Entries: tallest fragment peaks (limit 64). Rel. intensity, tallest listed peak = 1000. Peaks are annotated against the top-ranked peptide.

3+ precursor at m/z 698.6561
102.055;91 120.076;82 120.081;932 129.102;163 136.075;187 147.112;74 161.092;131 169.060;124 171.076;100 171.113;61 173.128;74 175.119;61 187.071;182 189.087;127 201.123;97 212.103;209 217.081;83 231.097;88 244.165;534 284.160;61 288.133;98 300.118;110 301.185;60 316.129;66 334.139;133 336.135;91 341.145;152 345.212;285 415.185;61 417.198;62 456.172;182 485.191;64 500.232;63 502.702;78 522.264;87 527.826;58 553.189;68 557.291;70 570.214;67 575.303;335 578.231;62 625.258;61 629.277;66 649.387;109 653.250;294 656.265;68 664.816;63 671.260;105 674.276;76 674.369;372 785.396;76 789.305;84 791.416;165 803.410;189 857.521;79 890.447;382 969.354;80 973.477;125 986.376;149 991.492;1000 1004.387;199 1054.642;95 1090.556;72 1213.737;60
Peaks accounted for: 147.112: y1, 244.165: y2, 345.212: y3, 575.303: y5, 674.369: y6, 803.410: y7, 890.447: y8, 991.492: y9, 1090.556: y10, 187.071: b2, 334.139: b3, 674.276: b6, 789.305: b7, 1004.387: b9, 129.102: y1-18, 557.291: y5-18, 785.396: y7-18, 973.477: y9-18, 169.060: b2-18, 316.129: b3-18, 656.265: b6-18, 986.376: b9-18, 102.055: a1, 161.092: internal TS-28, 171.076: internal TS-18, 173.128: internal TV-28, 189.087: internal TS, 201.123: internal TV, 212.103: internal PN, 217.081: internal SE, 231.097: internal TE, 341.145: internal PNE, 417.198: internal VTSE, 456.172: internal PNED, 570.214: internal PNEDN, 671.260: internal PNEDNT, 120.081: imm(F)
Plausible peptides:
1) EGFPNEDNTVTSEVTETPK - confident
Formula: C88H136N22O37 | Error: +1.3 ppm | Matched intensity: 75% | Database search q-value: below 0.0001 | Measured neutral mass: 2092.946 Da | Stretches of unproven order: E1-G2, P4-E6, N8-T9, T15-E16

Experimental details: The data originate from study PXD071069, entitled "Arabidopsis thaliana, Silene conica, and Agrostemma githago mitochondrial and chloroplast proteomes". Sample details: organism: Arabidopsis thaliana; strain: Col-0; material: purified chloroplasts from rosette leaves; time: about 9 weeks after sowing; medium: potting mix, short day (10 h light); extract: PreOmics iST lysis, S-trap tryptic digest. Peptides were generated by digestion with trypsin. For these measurements the instrument was Q Exactive HF and fragmentation was done by HCD.